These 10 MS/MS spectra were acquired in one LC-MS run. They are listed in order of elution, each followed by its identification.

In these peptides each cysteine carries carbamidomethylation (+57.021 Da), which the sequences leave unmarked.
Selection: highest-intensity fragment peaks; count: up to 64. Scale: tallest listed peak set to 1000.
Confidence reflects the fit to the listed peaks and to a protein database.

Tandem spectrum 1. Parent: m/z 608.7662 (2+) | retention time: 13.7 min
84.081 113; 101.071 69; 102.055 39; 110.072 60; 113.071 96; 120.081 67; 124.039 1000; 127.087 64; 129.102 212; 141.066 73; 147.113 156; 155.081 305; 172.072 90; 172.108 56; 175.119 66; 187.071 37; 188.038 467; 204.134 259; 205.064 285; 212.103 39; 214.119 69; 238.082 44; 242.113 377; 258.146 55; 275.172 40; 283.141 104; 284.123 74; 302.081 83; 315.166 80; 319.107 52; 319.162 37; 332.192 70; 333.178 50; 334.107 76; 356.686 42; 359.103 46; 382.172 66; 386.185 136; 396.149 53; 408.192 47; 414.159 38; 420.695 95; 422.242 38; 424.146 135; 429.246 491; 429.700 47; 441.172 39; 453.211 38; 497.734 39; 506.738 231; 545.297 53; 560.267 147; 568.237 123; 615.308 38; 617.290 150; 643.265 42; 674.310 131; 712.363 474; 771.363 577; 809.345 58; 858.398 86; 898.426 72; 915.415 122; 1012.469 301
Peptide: GNM(+15.99)GEPGEPGQK
Confidence: 99%
Measured neutral mass: 1215.518 Da
Residues whose order the peaks leave open: G1-N2, G4-E5, G7-E8
Fragment assignments: 147.113 y_1, 275.172 y_2, 332.192 y_3, 429.246 y_4, 615.308 y_6, 712.363 y_7, 356.686 y_7(2+), 898.426 y_9, 172.072 b_2, 319.107 b_3, 129.102 y_1-H2O, 258.146 y_2-NH3, 315.166 y_3-NH3, 302.081 b_3-NH3, 359.103 b_4-NH3, 441.172 b_5-CH4SO, 283.141 int PGQ, 284.123 int GEP, 334.107 int M(+15.99)GE, 84.081 immonium K-NH3, 101.071 immonium Q, 102.055 immonium E
Probable co-eluting peptide: GM(+15.99)PGSPGGPGSDGK [z=2] - 204.134 y_2, 205.064 b_2, 319.162 y_3, 560.267 y_6, 617.290 y_7, 674.310 y_8, 771.363 y_9, 858.398 y_10, 915.415 y_11, 1012.469 y_12

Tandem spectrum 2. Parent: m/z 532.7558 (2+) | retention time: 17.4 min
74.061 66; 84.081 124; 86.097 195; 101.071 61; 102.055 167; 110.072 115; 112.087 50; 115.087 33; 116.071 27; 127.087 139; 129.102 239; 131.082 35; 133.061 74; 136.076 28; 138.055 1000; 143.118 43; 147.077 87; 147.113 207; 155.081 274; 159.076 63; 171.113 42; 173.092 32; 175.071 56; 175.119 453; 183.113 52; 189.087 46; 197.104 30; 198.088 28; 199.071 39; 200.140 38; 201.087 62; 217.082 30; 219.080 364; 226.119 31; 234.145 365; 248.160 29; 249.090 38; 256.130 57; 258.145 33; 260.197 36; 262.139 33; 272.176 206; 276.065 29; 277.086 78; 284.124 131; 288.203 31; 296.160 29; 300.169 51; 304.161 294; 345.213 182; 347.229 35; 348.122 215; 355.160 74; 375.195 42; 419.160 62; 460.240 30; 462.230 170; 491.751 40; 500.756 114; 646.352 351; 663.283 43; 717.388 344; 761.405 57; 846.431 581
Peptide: AM(+15.99)EALASAER
Confidence: 99%
Measured neutral mass: 1063.497 Da
Residues whose order the peaks leave open: A1-M2, L5-A6
Fragment assignments: 175.119 y_1, 304.161 y_2, 375.195 y_3, 462.230 y_4, 646.352 y_6, 717.388 y_7, 846.431 y_8, 219.080 b_2, 348.122 b_3, 419.160 b_4, 155.081 b_2-CH4SO, 284.124 b_3-CH4SO, 355.160 b_4-CH4SO, 500.756 prec-CH4SO(2+), 86.097 immonium L/I, 102.055 immonium E, 112.087 immonium R-NH3

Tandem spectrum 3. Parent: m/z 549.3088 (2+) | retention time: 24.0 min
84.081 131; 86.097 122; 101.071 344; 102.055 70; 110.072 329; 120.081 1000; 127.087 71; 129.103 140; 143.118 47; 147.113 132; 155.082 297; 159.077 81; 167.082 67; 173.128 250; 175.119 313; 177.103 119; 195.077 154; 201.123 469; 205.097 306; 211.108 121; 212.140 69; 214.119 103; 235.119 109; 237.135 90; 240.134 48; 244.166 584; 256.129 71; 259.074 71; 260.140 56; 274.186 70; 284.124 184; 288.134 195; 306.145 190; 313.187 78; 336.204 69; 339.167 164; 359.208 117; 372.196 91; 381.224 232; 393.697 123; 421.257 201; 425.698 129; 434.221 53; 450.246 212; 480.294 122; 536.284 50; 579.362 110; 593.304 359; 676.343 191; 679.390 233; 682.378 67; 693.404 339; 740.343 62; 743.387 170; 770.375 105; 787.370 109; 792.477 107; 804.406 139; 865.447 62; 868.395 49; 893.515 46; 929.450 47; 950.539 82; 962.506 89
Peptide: FGTVNVVHPK
Confidence: 99%
Measured neutral mass: 1096.603 Da
Residues whose order the peaks leave open: none
Fragment assignments: 147.113 y_1, 244.166 y_2, 381.224 y_3, 480.294 y_4, 579.362 y_5, 693.404 y_6, 792.477 y_7, 893.515 y_8, 950.539 y_9, 205.097 b_2, 306.145 b_3, 129.103 y_1-H2O, 288.134 b_3-H2O, 177.103 a_2, 313.187 int VNV, 336.204 int VVH, 450.246 int NVVH, 84.081 immonium K-NH3, 110.072 immonium H, 120.081 immonium F
Probable co-eluting peptide: EVQM(+15.99)GDFVR [z=2] - 175.119 y_1, 274.186 y_2, 421.257 y_3, 536.284 y_4, 593.304 y_5, 740.343 y_6, 868.395 y_7

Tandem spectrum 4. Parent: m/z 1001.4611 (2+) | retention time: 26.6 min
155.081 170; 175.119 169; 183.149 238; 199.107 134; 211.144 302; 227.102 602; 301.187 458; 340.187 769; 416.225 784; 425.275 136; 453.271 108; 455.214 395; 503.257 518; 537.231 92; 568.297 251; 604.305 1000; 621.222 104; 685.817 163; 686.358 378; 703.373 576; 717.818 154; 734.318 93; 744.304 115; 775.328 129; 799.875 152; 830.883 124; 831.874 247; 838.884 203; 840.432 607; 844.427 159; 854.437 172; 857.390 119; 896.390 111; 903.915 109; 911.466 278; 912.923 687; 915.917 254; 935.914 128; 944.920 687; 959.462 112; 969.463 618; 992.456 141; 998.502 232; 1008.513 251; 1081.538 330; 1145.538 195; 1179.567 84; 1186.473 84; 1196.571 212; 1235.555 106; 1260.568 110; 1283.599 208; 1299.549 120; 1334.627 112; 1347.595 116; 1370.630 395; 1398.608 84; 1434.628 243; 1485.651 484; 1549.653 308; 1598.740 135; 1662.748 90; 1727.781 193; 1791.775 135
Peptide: IPEIDSSDM(+15.99)SAHVTSPSGR
Confidence: 99%
Measured neutral mass: 2000.908 Da
Residues whose order the peaks leave open: P16-G18
Fragment assignments: 175.119 y_1, 416.225 y_4, 503.257 y_5, 604.305 y_6, 703.373 y_7, 840.432 y_8, 911.466 y_9, 998.502 y_10, 1145.538 y_11, 1260.568 y_12, 1347.595 y_13, 1434.628 y_14, 717.818 y_14(2+), 1549.653 y_15, 775.328 y_15(2+), 1662.748 y_16, 831.874 y_16(2+), 1791.775 y_17, 896.390 y_17(2+), 944.920 y_18(2+), 211.144 b_2, 340.187 b_3, 453.271 b_4, 568.297 b_5, 857.390 b_8, 1299.549 b_12, 1398.608 b_13, 1081.538 y_11-CH4SO, 1196.571 y_12-CH4SO, 1283.599 y_13-CH4SO, 685.817 y_14-CH4SO(2+), 1485.651 y_15-CH4SO, 1598.740 y_16-CH4SO, 799.875 y_16-CH4SO(2+), 1727.781 y_17-CH4SO, 912.923 y_18-CH4SO(2+), 935.914 y_18-H2O(2+), 1235.555 b_12-CH4SO, 1334.627 b_13-CH4SO, 183.149 a_2, 425.275 a_4, 1370.630 a_13, 969.463 prec-CH4SO(2+), 992.456 prec-H2O(2+), 199.107 int PE-CO, 227.102 int PE, 455.214 int PEID

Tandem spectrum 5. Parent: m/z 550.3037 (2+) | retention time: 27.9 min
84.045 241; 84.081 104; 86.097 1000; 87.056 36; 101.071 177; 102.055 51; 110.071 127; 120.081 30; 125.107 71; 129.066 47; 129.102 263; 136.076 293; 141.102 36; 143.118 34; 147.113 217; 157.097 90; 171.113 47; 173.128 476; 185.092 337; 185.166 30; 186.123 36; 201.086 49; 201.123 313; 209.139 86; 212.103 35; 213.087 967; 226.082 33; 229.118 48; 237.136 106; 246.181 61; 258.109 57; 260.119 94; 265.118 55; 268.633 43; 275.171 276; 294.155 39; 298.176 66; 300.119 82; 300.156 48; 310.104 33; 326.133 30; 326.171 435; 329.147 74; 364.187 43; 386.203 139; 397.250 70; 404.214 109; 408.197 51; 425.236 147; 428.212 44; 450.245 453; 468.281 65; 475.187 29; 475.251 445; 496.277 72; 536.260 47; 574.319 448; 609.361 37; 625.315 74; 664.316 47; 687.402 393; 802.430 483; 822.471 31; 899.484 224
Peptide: LSPDIVAEQK
Confidence: 99%
Measured neutral mass: 1098.593 Da
Residues whose order the peaks leave open: L1-S2
Fragment assignments: 147.113 y_1, 275.171 y_2, 404.214 y_3, 475.251 y_4, 574.319 y_5, 687.402 y_6, 802.430 y_7, 899.484 y_8, 450.245 y_8(2+), 201.123 b_2, 298.176 b_3, 129.102 y_1-H2O, 386.203 y_3-H2O, 173.128 a_2, 143.118 int VA-CO, 157.097 int SP-CO, 171.113 int VA, 185.092 int SP, 201.086 int AE, 213.087 int PD, 229.118 int DI, 258.109 int EQ, 300.119 int SPD, 300.156 int VAE, 326.171 int PDI, 329.147 int AEQ, 425.236 int PDIV, 428.212 int VAEQ, 496.277 int PDIVA, 625.315 int PDIVAE, 84.045 immonium E-H2O, 84.081 immonium K-NH3, 86.097 immonium L/I, 101.071 immonium Q, 102.055 immonium E

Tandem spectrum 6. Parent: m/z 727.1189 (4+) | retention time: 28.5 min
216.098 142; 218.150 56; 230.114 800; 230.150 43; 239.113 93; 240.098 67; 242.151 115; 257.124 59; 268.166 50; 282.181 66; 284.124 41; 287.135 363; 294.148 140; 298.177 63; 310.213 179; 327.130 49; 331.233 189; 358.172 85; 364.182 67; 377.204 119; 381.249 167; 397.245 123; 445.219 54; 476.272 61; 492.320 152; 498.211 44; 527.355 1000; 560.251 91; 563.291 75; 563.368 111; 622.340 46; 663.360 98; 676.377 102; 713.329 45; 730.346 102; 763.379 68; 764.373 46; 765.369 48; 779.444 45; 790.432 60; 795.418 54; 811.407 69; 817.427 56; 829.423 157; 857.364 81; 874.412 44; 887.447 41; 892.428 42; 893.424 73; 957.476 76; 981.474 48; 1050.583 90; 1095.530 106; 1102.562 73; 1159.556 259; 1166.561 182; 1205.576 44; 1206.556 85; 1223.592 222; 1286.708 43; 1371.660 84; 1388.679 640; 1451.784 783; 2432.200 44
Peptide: IQSQQGAEQQQQQHHVFISQVVTEK
Confidence: 90%
Measured neutral mass: 2904.446 Da
Residues whose order the peaks leave open: I1-Q2, S3-H14, H15-V16, F17-I18, S19-V21, T23-K25
Fragment assignments: 377.204 y_3, 476.272 y_4, 790.432 y_7, 1050.583 y_9, 1286.708 y_11, 242.151 b_2, 2432.200 y_21-NH3, 1371.660 b_24-NH3(2+)

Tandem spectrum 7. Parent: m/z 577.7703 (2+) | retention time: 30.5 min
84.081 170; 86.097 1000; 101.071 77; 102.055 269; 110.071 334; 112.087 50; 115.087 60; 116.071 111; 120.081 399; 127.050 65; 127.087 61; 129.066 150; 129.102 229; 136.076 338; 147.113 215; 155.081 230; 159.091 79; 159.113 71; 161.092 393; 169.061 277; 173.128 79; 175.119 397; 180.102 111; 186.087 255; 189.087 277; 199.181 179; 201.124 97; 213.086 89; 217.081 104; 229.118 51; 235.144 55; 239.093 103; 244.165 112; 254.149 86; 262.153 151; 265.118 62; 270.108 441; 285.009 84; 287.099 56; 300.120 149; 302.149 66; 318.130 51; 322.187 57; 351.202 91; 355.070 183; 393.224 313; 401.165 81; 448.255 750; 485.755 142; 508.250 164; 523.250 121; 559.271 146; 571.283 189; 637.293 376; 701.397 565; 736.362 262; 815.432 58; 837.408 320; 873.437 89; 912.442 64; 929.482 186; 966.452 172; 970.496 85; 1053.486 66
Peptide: TSETVEDAFR
Confidence: 99%
Measured neutral mass: 1153.526 Da
Residues whose order the peaks leave open: none
Fragment assignments: 175.119 y_1, 322.187 y_2, 393.224 y_3, 508.250 y_4, 637.293 y_5, 736.362 y_6, 837.408 y_7, 966.452 y_8, 1053.486 y_9, 189.087 b_2, 318.130 b_3, 300.120 b_3-H2O, 401.165 b_4-H2O, 161.092 a_2, 102.055 immonium E, 112.087 immonium R-NH3, 120.081 immonium F

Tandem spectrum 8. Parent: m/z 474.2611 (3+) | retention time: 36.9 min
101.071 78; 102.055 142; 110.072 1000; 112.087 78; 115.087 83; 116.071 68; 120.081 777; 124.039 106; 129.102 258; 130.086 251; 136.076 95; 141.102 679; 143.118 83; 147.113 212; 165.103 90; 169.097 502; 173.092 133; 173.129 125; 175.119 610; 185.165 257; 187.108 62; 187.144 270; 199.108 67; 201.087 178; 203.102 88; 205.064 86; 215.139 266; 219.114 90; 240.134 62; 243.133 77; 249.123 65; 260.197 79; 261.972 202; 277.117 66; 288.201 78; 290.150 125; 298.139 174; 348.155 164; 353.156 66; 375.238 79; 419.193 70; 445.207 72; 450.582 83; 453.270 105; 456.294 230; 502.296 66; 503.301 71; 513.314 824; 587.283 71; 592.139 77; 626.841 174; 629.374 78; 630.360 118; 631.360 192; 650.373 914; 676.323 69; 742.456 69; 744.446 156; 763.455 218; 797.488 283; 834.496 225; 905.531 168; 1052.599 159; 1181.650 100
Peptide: APAEFAALHGPALR
Confidence: 99%
Measured neutral mass: 1419.761 Da
Residues whose order the peaks leave open: P11-A12
Fragment assignments: 175.119 y_1, 288.201 y_2, 456.294 y_4, 513.314 y_5, 650.373 y_6, 763.455 y_7, 834.496 y_8, 905.531 y_9, 453.270 y_9(2+), 1052.599 y_10, 1181.650 y_11, 626.841 y_12(2+), 450.582 y_13(3+), 169.097 b_2, 240.134 b_3, 587.283 b_6, 141.102 a_2, 173.092 int AE-CO, 201.087 int AE, 219.114 int FA, 249.123 int EF-CO, 277.117 int EF, 290.150 int FAA, 298.139 int PAE, 348.155 int AEF, 419.193 int AEFA, 445.207 int PAEF, 102.055 immonium E, 110.072 immonium H, 112.087 immonium R-NH3, 120.081 immonium F

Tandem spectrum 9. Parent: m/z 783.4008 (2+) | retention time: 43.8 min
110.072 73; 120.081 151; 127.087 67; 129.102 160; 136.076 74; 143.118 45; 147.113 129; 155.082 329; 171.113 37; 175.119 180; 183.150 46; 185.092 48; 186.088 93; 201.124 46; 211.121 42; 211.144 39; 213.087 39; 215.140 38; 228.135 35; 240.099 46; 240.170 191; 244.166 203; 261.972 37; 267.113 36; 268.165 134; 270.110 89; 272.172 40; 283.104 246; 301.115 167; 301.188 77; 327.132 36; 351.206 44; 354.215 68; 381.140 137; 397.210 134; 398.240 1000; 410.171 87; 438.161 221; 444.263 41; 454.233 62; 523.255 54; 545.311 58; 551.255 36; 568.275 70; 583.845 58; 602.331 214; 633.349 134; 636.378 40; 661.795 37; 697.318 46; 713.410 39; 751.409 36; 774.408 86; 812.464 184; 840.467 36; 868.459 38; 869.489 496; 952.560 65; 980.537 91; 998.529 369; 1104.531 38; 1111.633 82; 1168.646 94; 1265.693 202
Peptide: QGDPGIEGPIGFPGPK
Confidence: 99%
Measured neutral mass: 1564.787 Da
Residues whose order the peaks leave open: Q1-G2, G5-I6, P9-I10
Fragment assignments: 147.113 y_1, 244.166 y_2, 301.188 y_3, 398.240 y_4, 545.311 y_5, 602.331 y_6, 812.464 y_8, 869.489 y_9, 998.529 y_10, 1168.646 y_12, 1265.693 y_13, 633.349 y_13(2+), 186.088 b_2, 301.115 b_3, 568.275 b_6, 697.318 b_7, 129.102 y_1-H2O, 283.104 b_3-H2O, 381.140 b_4-NH3, 438.161 b_5-NH3, 774.408 prec-H2O(2+), 127.087 int PG-CO, 143.118 int GI-CO, 155.082 int PG, 171.113 int GI, 183.150 int PI-CO, 185.092 int DP-CO, 211.144 int PI, 213.087 int DP, 268.165 int PGI, 270.110 int GDP, 327.132 int GDPG, 397.210 int PGIE, 454.233 int PGIEG, 120.081 immonium F

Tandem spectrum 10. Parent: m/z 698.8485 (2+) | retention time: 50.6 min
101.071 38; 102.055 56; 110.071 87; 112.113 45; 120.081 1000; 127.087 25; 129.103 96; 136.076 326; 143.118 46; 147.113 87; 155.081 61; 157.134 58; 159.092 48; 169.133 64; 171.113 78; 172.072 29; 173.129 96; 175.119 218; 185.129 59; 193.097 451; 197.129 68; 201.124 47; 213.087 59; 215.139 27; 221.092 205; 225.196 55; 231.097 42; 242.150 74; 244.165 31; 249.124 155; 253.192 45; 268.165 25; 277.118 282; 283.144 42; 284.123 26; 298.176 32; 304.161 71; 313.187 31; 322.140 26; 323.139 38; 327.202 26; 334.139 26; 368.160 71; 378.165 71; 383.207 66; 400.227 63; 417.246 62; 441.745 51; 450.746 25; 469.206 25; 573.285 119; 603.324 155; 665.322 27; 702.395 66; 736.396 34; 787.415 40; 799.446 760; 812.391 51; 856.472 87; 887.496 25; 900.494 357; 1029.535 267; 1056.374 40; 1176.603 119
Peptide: GYFETPVWIER
Confidence: 99%
Measured neutral mass: 1395.682 Da
Residues whose order the peaks leave open: G1-Y2
Fragment assignments: 175.119 y_1, 304.161 y_2, 417.246 y_3, 603.324 y_4, 702.395 y_5, 799.446 y_6, 400.227 y_6(2+), 900.494 y_7, 450.746 y_7(2+), 1029.535 y_8, 1176.603 y_9, 221.092 b_2, 368.160 b_3, 441.745 y_7-H2O(2+), 193.097 a_2, 169.133 int PV-CO, 197.129 int PV, 213.087 int ET-H2O, 231.097 int ET, 249.124 int FE-CO, 277.118 int FE, 298.176 int TPV, 378.165 int FET, 383.207 int PVW, 102.055 immonium E, 120.081 immonium F, 136.076 immonium Y, 159.092 immonium W

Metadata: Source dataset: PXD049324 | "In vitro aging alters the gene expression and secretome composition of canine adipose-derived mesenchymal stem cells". Source organism: Canis lupus familiaris. The peptides come from proteins digested with trypsin. Instrument used: Q Exactive Plus.